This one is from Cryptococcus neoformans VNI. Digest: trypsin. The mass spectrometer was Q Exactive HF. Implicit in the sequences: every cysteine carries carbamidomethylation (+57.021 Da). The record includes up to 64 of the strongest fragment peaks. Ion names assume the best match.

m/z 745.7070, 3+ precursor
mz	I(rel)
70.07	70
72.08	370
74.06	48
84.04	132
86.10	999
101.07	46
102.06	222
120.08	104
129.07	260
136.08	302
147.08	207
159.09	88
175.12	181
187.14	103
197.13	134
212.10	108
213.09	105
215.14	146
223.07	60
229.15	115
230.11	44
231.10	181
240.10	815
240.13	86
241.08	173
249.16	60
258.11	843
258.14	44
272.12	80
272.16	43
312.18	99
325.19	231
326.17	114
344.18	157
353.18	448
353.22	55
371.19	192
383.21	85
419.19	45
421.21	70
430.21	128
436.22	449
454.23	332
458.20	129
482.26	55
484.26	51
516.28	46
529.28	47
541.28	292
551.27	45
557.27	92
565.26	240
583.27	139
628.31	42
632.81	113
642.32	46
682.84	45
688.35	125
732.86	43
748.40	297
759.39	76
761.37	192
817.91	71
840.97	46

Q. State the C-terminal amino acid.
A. Arginine [R].

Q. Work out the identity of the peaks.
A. y1 (175.12), y2 (312.18), y3 (383.21), y4 (484.26), y5 (541.28), y6 (688.35), y7 (759.39), y10^2 (551.27), y11^2 (632.81), y13^2 (732.86), y14^2 (761.37), y15^2 (817.91), b2 (258.11), b3 (371.19), b2-H2O (240.10), b2-NH3 (241.08), b3-H2O (353.18), b4-H2O (454.23), b5-H2O (583.27), a1 (102.06), a2 (230.11), LT-CO internal (187.14), LT-H2O internal (197.13), TE-H2O internal (213.09), LT internal (215.14), TE internal (231.10), GTV-H2O internal (240.13), GTV internal (258.14), LGT internal (272.16), LTE-H2O internal (326.17), LTE internal (344.18), GTVY internal (421.21), V immonium (72.08), T immonium (74.06), E-H2O immonium (84.04), L/I immonium (86.10), Q immonium (101.07), F immonium (120.08), Y immonium (136.08)

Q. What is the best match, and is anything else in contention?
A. EQLTELGTVYINDAFGTAHR
Confidence in the match: almost certain, 99%
Alternative assignments: none close
Another precursor seems to contribute: VGDWVALPGAGGGLGHLAVQYAK/3 at m/z 746.07, with b3 (272.12), b4 (458.20), b5 (557.27), b6 (628.31)